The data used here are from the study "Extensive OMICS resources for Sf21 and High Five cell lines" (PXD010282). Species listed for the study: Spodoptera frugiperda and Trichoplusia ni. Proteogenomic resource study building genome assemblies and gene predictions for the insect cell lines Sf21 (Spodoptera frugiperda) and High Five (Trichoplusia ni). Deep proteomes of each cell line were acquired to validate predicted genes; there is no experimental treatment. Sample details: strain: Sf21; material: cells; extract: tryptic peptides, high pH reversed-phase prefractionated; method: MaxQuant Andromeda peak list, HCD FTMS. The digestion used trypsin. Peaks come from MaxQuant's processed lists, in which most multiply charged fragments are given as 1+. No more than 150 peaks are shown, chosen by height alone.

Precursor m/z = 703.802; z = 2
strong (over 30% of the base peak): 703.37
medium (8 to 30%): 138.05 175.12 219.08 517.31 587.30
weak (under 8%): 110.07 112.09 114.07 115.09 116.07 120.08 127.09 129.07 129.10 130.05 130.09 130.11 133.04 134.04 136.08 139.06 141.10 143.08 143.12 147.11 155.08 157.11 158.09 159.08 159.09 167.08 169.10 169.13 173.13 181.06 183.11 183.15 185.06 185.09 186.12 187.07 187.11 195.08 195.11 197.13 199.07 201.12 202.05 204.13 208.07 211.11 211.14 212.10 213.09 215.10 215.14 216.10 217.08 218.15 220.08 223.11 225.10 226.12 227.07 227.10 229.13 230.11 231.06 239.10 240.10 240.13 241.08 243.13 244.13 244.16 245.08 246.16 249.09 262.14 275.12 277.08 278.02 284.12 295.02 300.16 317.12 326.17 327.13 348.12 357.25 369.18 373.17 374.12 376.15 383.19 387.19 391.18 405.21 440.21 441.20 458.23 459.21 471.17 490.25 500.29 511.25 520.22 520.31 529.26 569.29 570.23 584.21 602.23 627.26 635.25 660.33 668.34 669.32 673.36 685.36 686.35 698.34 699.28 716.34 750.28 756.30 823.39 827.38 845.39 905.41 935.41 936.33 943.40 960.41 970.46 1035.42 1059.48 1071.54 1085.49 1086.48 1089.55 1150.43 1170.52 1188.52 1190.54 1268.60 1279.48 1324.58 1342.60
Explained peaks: 147.11 [y1], 262.14 [y2], 391.18 [y3], 490.25 [y4], 587.30 [y5], 716.34 [y6], 845.39 [y7], 960.41 [y8], 1059.48 [y9], 1188.52 [y10], 219.08 [b2], 348.12 [b3], 129.10 [y1-H2O], 130.09 [y1-NH3], 244.13 [y2-H2O], 373.17 [y3-H2O], 569.29 [y5-H2O], 698.34 [y6-H2O], 827.38 [y7-H2O], 1170.52 [y10-H2O], 155.08 [b2-CH4SO], 284.12 [b3-CH4SO], 383.19 [b4-CH4SO], 627.26 [b6-CH4SO], 756.30 [b7-CH4SO], 326.17 [internal EPV], 374.12 [internal DEE], 376.15 [internal M[+15.9949]EV], 441.20 [internal PVED], 471.17 [internal DEEP], 130.11 [y1-H2O M+1], 220.08 [b2 M+1]
Peptide call: AM[+15.9949]EVDEEPVEDK
Conf.: secure, 99%
Lower-ranked matches: none in contention
Modifications: oxidation on M2 | Formula: C57H91N13O26S | Calculated monoisotopic mass: 1405.5919 Da | Matched intensity: 27% | Bonds covered: 10 of 11 | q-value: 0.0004 | Protein: Nucleolar complex protein 2 homolog (LOC118272990, A0A9R0D9R8) | Location: 706-717 | Order not fixed by the main ion series: A1-M2